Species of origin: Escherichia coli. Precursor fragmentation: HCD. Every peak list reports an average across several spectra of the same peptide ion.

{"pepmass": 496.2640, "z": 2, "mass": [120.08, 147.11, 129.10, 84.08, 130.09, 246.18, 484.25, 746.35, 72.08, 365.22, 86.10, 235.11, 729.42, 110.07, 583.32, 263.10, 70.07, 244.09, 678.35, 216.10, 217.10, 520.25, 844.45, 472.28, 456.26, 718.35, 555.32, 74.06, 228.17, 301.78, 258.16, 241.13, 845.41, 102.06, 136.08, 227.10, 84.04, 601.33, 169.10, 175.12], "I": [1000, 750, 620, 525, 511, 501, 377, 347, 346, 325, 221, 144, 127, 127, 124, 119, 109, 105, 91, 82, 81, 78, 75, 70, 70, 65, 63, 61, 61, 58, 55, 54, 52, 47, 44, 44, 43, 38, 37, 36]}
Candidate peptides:
1) FDTRPEVK (confident, 99%)
Modifications: none
Chemical formula: C44H70N12O14
Monoisotopic mass: 990.5134 Da
Share of listed intensity explained: 84%
Bond coverage: 5 of 7
Order taken from the database: T3-R4, P5-E6
Fragment assignments: imm(P) at 70.07 | imm(V) at 72.08 | imm(T) at 74.06 | imm(E-18) at 84.04 | imm(K-17) at 84.08 | imm(E) at 102.06 | imm(F) at 120.08 | y1-18 at 129.10 | y1-17 at 130.09 | y1 at 147.11 | int. PE at 227.10 | y2-18 at 228.17 | a2 at 235.11 | y2 at 246.18 | int. TR at 258.16 | b2 at 263.10 | y6^2+ at 365.22 | y4 at 472.28 | int. TRPE at 484.25 | b4 at 520.25 | a6 at 718.35 | y6 at 729.42 | b6 at 746.35 | y7 at 844.45 | b7 at 845.41